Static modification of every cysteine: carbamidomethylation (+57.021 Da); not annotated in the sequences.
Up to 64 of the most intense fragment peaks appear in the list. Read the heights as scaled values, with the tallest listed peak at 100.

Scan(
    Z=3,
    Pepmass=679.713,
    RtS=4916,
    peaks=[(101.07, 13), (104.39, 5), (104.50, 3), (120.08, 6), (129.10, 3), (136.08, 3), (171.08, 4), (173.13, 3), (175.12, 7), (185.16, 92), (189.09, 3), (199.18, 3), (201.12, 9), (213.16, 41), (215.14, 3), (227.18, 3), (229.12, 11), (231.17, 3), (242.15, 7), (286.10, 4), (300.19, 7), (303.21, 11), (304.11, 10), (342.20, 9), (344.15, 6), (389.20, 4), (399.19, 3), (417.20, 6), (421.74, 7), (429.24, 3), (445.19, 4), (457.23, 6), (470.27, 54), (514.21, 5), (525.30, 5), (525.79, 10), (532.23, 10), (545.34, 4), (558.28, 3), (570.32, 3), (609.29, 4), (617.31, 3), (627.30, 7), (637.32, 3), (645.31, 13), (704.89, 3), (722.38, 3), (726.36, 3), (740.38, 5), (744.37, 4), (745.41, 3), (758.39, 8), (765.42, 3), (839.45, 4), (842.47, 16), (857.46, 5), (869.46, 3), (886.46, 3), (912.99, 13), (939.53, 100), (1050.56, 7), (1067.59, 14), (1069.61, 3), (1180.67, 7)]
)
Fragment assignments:
101.07: immonium Q
171.08: int ST-18
173.13: int LS-28
175.12: y1
185.16: a2
189.09: int ST
199.18: int LL-28
201.12: int LS
213.16: b2
227.18: int LL
229.12: int DI
242.15: int LQ
286.10: int STD-18
300.19: b3
303.21: y2
304.11: int STD
342.20: int IDL
344.15: int DID
417.20: int LSTD
421.74: y7^2
445.19: int TDID
457.23: int DIDL
470.27: y8^2
525.30: y9-18^2
525.79: y9-17^2
545.34: y4
637.32: int PPAELE
704.89: y12^2
726.36: b7-18
744.37: b7
839.45: b8-18
842.47: y7
857.46: b8
912.99: y16^2
939.53: y8
1050.56: y9-17
1067.59: y9
1180.67: y10
Best hit: VLSTDIDLLQPPAELEKR (prob. 99%)
Molecular formula: C90H153N23O30
Share of listed intensity explained: 82%
Backbone bonds with an ion: 11 of 17
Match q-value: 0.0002
From protein: 40S ribosomal protein S27 (Mp_5g09510, A0AAF6BGL9)
Protein's organism: Marchantia polymorpha
Neutral mass: 2036.117 Da
Order not fixed by the main ion series: V1-L2, T4-I6, P12-E14, L15-E16

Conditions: Species of origin: Marchantia polymorpha. Digest: trypsin. The instrument in this experiment was Q Exactive; ions were fragmented by HCD.